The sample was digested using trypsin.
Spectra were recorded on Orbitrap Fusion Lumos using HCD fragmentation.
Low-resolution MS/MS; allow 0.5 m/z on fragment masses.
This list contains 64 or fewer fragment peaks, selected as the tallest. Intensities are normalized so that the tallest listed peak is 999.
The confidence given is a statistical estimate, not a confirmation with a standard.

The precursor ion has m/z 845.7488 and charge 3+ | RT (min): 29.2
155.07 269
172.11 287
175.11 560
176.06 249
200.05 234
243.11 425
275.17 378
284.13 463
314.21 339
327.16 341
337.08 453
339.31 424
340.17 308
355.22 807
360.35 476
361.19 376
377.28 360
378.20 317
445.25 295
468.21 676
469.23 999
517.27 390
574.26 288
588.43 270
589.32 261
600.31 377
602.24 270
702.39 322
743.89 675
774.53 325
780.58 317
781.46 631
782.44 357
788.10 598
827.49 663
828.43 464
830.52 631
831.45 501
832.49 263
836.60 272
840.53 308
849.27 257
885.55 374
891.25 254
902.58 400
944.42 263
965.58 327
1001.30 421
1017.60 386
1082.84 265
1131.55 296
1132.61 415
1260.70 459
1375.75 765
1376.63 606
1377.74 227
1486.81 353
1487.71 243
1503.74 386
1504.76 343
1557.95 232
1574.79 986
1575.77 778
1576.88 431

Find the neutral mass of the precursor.
Mass (neutral) 2534.225 Da, computed as (m/z − 1.00728) × 3.

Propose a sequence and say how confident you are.
QATAYANQIAQDENDQSLEAVKK
Posterior probability: 99%

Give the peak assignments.
172.11: a2
200.05: b2
275.17: y2
445.25: y4
574.26: y5
588.43: b6-H2O
774.53: y7
788.10: y14++
902.58: y8
944.42: b9-NH3
965.58: y17++
1001.30: y18++
1017.60: y9
1082.84: y19++
1131.55: y10
1260.70: y11
1375.75: y12
1376.63: y12 13C
1503.74: y13
1504.76: y13 13C
1574.79: y14
1575.77: y14 13C

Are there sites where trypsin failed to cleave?
Cleavage did not occur after K22; the total is 1.

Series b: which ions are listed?
b2.